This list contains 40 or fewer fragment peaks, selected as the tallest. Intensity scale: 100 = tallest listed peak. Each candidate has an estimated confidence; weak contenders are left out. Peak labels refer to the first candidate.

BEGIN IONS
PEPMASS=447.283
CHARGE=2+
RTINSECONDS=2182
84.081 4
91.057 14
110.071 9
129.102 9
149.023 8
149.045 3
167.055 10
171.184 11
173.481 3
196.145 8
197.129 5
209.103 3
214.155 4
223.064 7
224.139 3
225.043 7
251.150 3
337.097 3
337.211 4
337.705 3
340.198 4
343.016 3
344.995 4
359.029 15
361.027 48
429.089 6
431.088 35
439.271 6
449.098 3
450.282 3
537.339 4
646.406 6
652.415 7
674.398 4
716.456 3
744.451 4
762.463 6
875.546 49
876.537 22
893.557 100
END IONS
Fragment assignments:
340.20 → y3
652.42 → y6
762.46 → b7
224.14 → b2-H2O
537.34 → b5-NH3
674.40 → b6-NH3
337.21 → b6-H2O^2+
337.71 → b6-NH3^2+
744.45 → b7-H2O
214.16 → a2
893.56 → precursor
84.08 → imm. K-NH3
110.07 → imm. H
Peptide candidates:
- QLAKIHAI - probable
Monoisotopic mass: 892.5494 Da
Matched intensity: 34%
Bonds covered: 3 of 7
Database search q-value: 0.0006
Taxon: Homo sapiens
Stretches of unproven order: Q1-L2, A3-I5, H6-A7

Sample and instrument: This sample is of Homo sapiens origin. Experimental condition: run type: fraction series; strain: SK-N-MC expressing HLA-A*02:01; material: cells; health: Ewing sarcoma; treatment: untreated; extract: HLA class I peptides (bb7.2 immunoprecipitation); fraction: 7. The peptides under study were measured in the absence of a protease digestion step. The mass spectrometer used for acquisition was Orbitrap Fusion.